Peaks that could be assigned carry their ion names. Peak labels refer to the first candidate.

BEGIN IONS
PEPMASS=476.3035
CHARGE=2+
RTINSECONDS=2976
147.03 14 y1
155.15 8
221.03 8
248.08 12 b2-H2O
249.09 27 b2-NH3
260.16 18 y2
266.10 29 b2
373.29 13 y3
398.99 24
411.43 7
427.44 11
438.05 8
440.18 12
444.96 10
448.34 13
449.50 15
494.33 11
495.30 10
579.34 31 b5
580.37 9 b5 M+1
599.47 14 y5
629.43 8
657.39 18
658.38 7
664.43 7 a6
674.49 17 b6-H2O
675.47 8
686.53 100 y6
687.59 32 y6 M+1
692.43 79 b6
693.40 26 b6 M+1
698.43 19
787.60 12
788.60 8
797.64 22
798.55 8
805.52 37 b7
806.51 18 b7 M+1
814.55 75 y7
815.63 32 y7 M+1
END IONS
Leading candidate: HQSILLIK (secure, 99%)
Mods: none
Calculated monoisotopic mass: 950.5913 Da
Precursor mass error: +1.2 ppm
Matched intensity: 70%
Bonds covered: 6 of 7
Source protein: Alkaline amylopullulanas (mhp605, Q5ZZV2)
Neutral mass: 950.592 Da

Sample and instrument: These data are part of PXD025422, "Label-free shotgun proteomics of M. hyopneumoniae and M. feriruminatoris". Species in the dataset: Mesomycoplasma hyopneumoniae 232 and Mycoplasma feriruminatoris. Sample details: strain: 232; material: cells; medium: Hayflick medium without glucose with 0.5% sodium pyruvate; time: 48 h growth. For digestion, trypsin was used. Spectra were recorded on LTQ Orbitrap Velos using CID fragmentation. Fragment m/z values are accurate only to about 0.5.